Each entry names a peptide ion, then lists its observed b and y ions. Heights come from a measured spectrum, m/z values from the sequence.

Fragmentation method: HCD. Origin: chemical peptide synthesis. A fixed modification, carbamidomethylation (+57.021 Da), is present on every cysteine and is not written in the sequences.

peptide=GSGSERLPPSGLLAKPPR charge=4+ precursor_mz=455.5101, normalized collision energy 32
145.061	26	b2
175.119	17	y1
249.163	6	y4^2
272.172	6	y2
284.682	5	y5^2
287.633	1	b6^2
341.224	15	y6^2
344.175	2	b7^2
345.882	2	y10^3
369.224	76	y3
378.233	20	y11^3
392.701	8	b8^2
397.766	3	y7^2
426.277	8	y8^2
441.227	10	b9^2
467.961	3	y13^3
469.793	12	y9^2
484.272	3	b15^3
497.319	30	y4
510.975	8	y14^3
518.319	73	y10^2
539.986	21	y15^3
558.993	100	y16^3
566.846	42	y11^2
568.357	65	y5
574.258	14	b6
588.004	4	y17^3
623.388	1	y12^2
626.338	2	b13^2
681.441	29	y6
687.342	14	b7
794.525	2	y7
851.546	5	y8
881.448	17	b9
938.578	7	y9
1025.501	1	b11
1035.631	5	y10

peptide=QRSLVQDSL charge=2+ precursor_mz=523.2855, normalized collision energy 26
132.102	22	y1
219.134	52	y2
285.167	7	b2
292.679	2	b5^2
334.161	15	y3
356.709	16	b6^2
372.199	2	b3
414.222	41	b7^2
457.738	46	b8^2
462.219	20	y4
485.283	18	b4
561.288	4	y5
584.352	100	b5
712.410	76	b6
827.437	71	b7
914.469	33	b8

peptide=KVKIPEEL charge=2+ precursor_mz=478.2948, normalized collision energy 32
132.102	53	y1
228.171	13	b2
261.145	12	y2
283.705	4	b5^2
348.226	12	b6^2
356.266	11	b3
390.187	5	y3
412.747	36	b7^2
469.350	29	b4
487.240	100	y4
600.324	15	y5
695.445	23	b6
728.419	23	y6
824.488	33	b7
827.487	20	y7

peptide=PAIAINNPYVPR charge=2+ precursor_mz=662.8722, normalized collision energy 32
169.097	100	b2
175.119	16	y1
272.172	50	y2
282.181	49	b3
353.218	54	b4
371.240	6	y3
466.302	10	b5
534.303	4	y4
580.345	4	b6
631.356	56	y5
694.388	4	b7
745.399	27	y6
859.442	71	y7
972.526	46	y8
1043.563	74	y9
1156.647	30	y10
1227.684	14	y11

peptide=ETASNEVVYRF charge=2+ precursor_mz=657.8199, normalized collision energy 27
166.086	4	y1
231.098	15	b2
302.135	5	b3
322.187	27	y2
389.167	3	b4
463.740	1	y7^2
485.251	59	y3
503.210	3	b5
507.256	2	y8^2
542.775	2	y9^2
575.280	2	b10^2
584.319	100	y4
593.299	2	y10^2
632.252	6	b6
683.388	70	y5
731.321	3	b7
812.430	42	y6
830.389	1	b8
926.473	41	y7
1013.505	50	y8
1084.542	44	y9
1185.590	2	y10

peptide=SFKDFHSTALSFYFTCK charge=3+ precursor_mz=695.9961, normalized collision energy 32
147.113	56	y1
235.108	54	b2
307.143	82	y2
381.682	42	b6^2
408.191	91	y3
425.198	29	b7^2
475.722	21	b8^2
478.230	27	b4
511.241	39	b9^2
555.260	92	y4
567.783	12	b10^2
611.299	17	b11^2
625.298	12	b5
684.833	4	b12^2
718.323	98	y5
731.345	10	y12^2
762.357	36	b6
766.364	8	b13^2
862.393	7	y14^2
865.391	53	y6
926.440	28	y15^2
950.437	7	b8
952.423	100	y7
1021.474	21	b9
1065.507	40	y8
1134.558	10	b10
1136.544	22	y9
1221.590	8	b11
1237.592	18	y10
1324.624	15	y11
1368.658	5	b12

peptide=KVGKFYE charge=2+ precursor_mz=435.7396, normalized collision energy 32
148.060	66	y1
228.171	9	b2
285.192	49	b3
311.124	60	y2
362.213	6	b6^2
413.287	14	b4
458.192	23	y3
560.355	9	b5
586.287	14	y4
643.309	100	y5
723.419	6	b6
742.377	69	y6

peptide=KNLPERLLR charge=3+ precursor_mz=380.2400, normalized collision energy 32
175.119	41	y1
243.145	2	b2
279.198	9	y4^2
288.203	5	y2
343.719	4	y5^2
392.245	44	y6^2
401.287	6	y3
448.787	28	y7^2
505.809	100	y8^2
783.484	8	y6

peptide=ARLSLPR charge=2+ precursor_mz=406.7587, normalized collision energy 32
175.119	35	y1
228.146	16	b2
272.172	21	y2
341.230	3	b3
371.240	10	y6^2
385.256	11	y3
428.262	21	b4
472.288	64	y4
541.346	68	b5
585.372	100	y5
638.398	8	b6

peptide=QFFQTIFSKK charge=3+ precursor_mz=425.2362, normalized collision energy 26
147.113	6	y1
255.158	14	y4^2
275.208	8	y2
276.134	15	b2
311.700	5	y5^2
362.224	2	y6^2
362.240	15	y3
423.203	7	b3
426.253	7	y7^2
499.787	26	y8^2
509.308	100	y4
551.261	6	b4
564.298	1	b9^2
573.321	3	y9^2
622.392	15	y5
652.309	9	b5
723.440	17	y6
851.499	4	y7